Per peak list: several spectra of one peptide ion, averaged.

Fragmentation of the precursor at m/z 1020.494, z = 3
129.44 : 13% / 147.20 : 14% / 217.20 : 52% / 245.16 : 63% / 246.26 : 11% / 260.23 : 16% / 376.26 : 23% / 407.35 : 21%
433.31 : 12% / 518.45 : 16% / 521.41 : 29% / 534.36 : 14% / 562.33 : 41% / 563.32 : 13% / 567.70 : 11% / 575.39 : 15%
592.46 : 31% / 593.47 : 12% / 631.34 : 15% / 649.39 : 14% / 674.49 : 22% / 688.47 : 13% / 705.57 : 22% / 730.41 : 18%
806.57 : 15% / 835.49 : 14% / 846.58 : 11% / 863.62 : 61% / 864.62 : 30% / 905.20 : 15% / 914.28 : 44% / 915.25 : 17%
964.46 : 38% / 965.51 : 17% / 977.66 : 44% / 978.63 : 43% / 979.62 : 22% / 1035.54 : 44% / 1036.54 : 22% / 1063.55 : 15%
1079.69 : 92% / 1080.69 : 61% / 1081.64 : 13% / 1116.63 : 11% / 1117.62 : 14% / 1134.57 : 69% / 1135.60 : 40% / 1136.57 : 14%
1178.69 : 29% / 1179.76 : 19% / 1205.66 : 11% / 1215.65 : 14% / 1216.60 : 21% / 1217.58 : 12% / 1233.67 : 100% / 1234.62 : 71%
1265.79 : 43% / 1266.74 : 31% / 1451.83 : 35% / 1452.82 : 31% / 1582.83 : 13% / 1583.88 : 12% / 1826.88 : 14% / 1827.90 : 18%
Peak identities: y1 +K 147.20; y2 +L 260.23; y3 +F 407.35; y4 +N 521.41; y5 +A 592.46; y6 +L 705.57; y7 +T 806.57; y8 +G 863.62; y9 +D 978.63; y10 +T 1079.69; y11 +V 1178.69; y12 +S 1265.79; y14 +GE 1451.83; y15 +M 1582.83; y17 +PF 1826.88; y17++ 914.28; b8 835.49; b9 +E 964.46; b10 +A 1035.54; b10++ 518.45; b11 +V 1134.57; b12 +V 1233.67; y5-NH3 575.39; y8-NH3 846.58; y17-H2O++ 905.20; b11-H2O 1116.63; b11-NH3 1117.62; b12-H2O 1215.65; b12-NH3 1216.60; b14-H2O++ 730.41; a12 1205.66; b7 or y6-NH3 688.47; y5 M+1 593.47; y8 M+1 864.62; b9 M+1 965.51; y9 M+1 979.62; b10 M+1 1036.54; y10 M+1 1080.69; b11 M+1 1135.60; y11 M+1 1179.76; b12-NH3 M+1 1217.58; y12 M+1 1266.74; y14 M+1 1452.82; y15 M+1 1583.88; y17 M+1 1827.90
Possible peptides: {"ASDNGDKFEAVVPFMGESVTDGTLANFLK": "99%"}
Elemental formula: C135H207N33O46S | Theoretical neutral mass: 3058.4594 Da | Bond coverage: 19 of 28 | Order taken from the database: A1-F8, P13-F14, G16-E17

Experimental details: Sample origin: Zea mays. Fragment ions were generated by HCD. Fragment m/z values are accurate only to about 0.5.